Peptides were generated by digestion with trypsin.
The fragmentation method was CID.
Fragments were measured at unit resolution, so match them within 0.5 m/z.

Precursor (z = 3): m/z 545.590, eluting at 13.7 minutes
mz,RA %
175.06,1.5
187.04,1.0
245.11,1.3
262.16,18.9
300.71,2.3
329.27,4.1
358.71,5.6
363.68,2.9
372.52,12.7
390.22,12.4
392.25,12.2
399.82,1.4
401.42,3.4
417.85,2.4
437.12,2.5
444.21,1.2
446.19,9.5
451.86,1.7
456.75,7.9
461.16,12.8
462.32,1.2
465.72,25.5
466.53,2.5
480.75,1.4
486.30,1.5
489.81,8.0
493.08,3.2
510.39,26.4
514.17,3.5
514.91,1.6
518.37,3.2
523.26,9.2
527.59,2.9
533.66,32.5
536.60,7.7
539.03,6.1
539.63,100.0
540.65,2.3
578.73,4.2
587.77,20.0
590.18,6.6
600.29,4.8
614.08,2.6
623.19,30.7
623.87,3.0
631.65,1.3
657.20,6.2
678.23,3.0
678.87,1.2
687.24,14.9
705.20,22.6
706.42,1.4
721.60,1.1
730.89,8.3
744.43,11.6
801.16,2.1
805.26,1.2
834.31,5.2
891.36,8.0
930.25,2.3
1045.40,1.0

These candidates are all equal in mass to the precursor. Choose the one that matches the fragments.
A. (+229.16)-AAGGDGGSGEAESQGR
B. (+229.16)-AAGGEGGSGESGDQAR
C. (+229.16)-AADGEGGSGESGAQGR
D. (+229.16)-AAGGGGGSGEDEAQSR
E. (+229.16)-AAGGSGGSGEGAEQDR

(+229.16)-AAGGGGGSGEDEAQSR, listed as D.

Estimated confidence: firm
Assigned peaks: 539.63 is precursor-H2O+++, 623.19 is b13++, 465.72 is b10++, 705.20 is y6, 587.77 is b12++, 262.16 is y2, 687.24 is b14++ or y6-H2O, 461.16 is y4, 372.52 is b8++ or b2, 390.22 is y3, 392.25 is b9-H2O++, 744.43 is b8, 446.19 is y8++, 523.26 is b11++, 730.89 is b15++, 891.36 is y8, 489.81 is y9++, 456.75 is b10-H2O++, 590.18 is y5, 657.20 is b7, 834.31 is y7, 600.29 is b6, 578.73 is b12-H2O++, 518.37 is y10++, 363.68 is b8-H2O++, 417.85 is y7++, 930.25 is b10, 462.32 is y4 isotope